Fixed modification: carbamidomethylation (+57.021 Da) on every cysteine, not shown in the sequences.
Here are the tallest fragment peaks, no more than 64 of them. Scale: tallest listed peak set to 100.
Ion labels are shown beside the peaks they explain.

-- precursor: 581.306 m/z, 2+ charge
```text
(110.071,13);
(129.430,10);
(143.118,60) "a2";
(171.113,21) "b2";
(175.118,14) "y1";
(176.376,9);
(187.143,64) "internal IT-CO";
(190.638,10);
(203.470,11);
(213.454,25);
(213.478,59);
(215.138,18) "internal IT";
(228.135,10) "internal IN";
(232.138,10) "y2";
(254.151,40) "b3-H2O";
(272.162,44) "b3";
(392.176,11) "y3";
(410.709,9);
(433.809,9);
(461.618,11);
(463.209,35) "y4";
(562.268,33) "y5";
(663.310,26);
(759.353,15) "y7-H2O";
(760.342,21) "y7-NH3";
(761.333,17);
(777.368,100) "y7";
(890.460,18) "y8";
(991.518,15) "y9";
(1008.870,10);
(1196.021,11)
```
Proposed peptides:
* GITINTVACGR, probability 0.99
Mods: only the fixed ones
Formula: C47H84N16O16S
Calculated monoisotopic mass: 1160.5972 Da
Explained intensity: 70%
Backbone bonds with an ion: 8 of 10
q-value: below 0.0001
From protein: Putative oxidoreductase Rv1856c (Rv1856c, P9WGQ1)
Position in protein: 162-172
Neutral mass: 1160.597 Da
Residues whose order the peaks leave open: G1-I2, N5-T6

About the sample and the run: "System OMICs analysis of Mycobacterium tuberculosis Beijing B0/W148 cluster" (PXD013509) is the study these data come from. Sample source (organism): Mycobacterium tuberculosis. Cells grown statically in Middlebrook 7H9 with OADC, bead-beating lysis, SDS/DTT, 1D SDS-PAGE, in-gel trypsin digestion (fractionated or total load), C18 cleanup; nano-LC C18 with Q Exactive HF, data-dependent top-25 HCD. Sample conditions: material: cells; medium: Middlebrook 7H9 with OADC; extract: whole-cell lysate, in-gel trypsin digest. Enzyme used for proteolysis: trypsin.